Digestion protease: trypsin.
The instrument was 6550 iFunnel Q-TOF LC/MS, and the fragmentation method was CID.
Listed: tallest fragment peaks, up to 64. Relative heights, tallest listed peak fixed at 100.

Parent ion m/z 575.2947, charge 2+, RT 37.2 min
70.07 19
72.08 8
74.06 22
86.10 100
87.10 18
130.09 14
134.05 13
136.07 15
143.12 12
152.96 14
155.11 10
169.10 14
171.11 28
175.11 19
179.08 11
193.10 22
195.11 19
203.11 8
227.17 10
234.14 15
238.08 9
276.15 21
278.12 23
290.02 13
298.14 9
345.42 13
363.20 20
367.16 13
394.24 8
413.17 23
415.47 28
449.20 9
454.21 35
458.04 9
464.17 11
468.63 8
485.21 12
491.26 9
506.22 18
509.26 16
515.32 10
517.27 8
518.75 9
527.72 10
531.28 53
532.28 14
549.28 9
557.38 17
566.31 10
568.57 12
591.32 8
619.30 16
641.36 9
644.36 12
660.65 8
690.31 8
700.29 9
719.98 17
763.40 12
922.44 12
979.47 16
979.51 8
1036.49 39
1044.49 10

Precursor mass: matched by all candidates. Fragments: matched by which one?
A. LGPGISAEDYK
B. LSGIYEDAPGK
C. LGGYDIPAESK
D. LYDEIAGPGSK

Candidate C, LGGYDIPAESK. Tally of matched b and y ions: 4 for A, 2 for B, 10 for C and 3 for D.

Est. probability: 99%
Peak assignments: 86.10 (L/I immonium), 531.28 (y5), 1036.49 (y10), 171.11 (b2), 70.07 (P immonium), 506.22 (b5), 619.30 (b6), 979.47 (y9), 234.14 (y2), 130.09 (y1-NH3), 644.36 (y6), 922.44 (y8), 143.12 (a2), 298.14 (PAE internal), 518.75 (y10²⁺)